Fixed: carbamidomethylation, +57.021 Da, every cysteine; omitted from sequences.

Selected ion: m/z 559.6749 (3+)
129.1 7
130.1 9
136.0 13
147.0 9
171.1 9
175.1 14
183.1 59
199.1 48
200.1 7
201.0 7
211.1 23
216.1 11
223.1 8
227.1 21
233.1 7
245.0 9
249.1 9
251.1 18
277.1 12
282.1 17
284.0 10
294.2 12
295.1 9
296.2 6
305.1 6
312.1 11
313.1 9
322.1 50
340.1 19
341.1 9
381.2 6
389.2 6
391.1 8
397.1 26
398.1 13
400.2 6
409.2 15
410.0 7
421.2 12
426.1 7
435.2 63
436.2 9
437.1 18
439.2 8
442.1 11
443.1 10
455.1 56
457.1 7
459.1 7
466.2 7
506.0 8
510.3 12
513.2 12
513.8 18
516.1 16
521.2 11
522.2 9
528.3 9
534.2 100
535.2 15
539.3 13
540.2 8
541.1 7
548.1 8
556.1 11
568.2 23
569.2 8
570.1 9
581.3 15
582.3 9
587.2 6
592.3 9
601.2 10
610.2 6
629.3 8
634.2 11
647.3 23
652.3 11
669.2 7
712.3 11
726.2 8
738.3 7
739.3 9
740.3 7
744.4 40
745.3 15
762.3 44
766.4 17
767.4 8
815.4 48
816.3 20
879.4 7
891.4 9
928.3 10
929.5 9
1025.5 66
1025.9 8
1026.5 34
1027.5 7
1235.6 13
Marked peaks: 147.0 = y1 +K; 397.1 = y3 +HL; 510.3 = y4 +I; 581.3 = y5 +A; 744.4 = y6 +Y; 815.4 = y7 +A; 1025.5 = y9 +PL; 513.2 = y9²⁺; 1235.6 = y11 +PI; 227.1 = b2 +IL; 442.1 = b4 +NT; 539.3 = b5 +P; 652.3 = b6 +I; 766.4 = b14²⁺; 521.2 = b5-H2O; 199.1 = a2; 136.0 = Y immonium; 745.3 = y6 M+1; 816.3 = y7 M+1
Call: ILNTPIPLAYAIHLK (prob. 99%)
Mods: none
Calculated monoisotopic mass: 1676.0025 Da
Precursor mass error: +0.2 ppm
Explained intensity: 27%
Bonds covered: 10 of 14
Precursor neutral mass: 1676.003 Da

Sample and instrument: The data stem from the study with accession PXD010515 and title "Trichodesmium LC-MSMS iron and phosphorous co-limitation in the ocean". Sample organism: Trichodesmium erythraeum IMS101. The protein sample was treated with trypsin for digestion. Measured on Orbitrap Fusion. MS2 resolution: low (0.5 m/z tolerance).